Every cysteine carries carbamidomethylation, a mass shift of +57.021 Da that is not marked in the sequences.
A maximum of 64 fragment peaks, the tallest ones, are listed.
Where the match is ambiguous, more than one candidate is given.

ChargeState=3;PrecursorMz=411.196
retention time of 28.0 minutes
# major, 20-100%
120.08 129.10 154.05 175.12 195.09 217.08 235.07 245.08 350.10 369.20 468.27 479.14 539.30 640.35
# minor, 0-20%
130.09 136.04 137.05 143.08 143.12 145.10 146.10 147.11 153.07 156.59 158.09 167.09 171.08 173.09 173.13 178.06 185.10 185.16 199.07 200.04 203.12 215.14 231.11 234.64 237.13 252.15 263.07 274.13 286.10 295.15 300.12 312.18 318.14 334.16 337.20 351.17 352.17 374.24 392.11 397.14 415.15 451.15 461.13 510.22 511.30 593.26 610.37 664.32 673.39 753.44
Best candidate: SM[Oxidation]DEITAVGHR
Conf.: 0.99
Not ruled out: none in contention
Matched intensity: 63%; Bonds covered: 9 of 10; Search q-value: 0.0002; Observed mass: 1230.566 Da
Fragment annotation: 145.10: internal TA-CO; 156.59: y2 2+; 158.09: y1-NH3; 167.09: internal GH-CO; 171.08: b2-CH4SO; 173.09: internal TA; 175.12: y1; 185.10: y3 2+; 195.09: internal GH; 215.14: internal IT; 217.08: internal DE-CO; 234.64: y4 2+; 235.07: b2; 245.08: internal DE; 263.07: internal M[Oxidation]D; 286.10: b3-CH4SO; 295.15: y2-NH3; 312.18: y2; 350.10: b3; 352.17: y3-NH3; 369.20: y3; 392.11: internal M[Oxidation]DE; 415.15: b4-CH4SO; 451.15: a4; 461.13: b4-H2O; 468.27: y4; 479.14: b4; 539.30: y5; 640.35: y6; 753.44: y7

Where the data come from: Organism(s): Treponema denticola ATCC 35405. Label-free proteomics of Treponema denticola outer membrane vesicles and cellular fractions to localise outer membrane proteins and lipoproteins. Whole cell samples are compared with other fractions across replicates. Digestion protease: trypsin. Instrument: Q Exactive.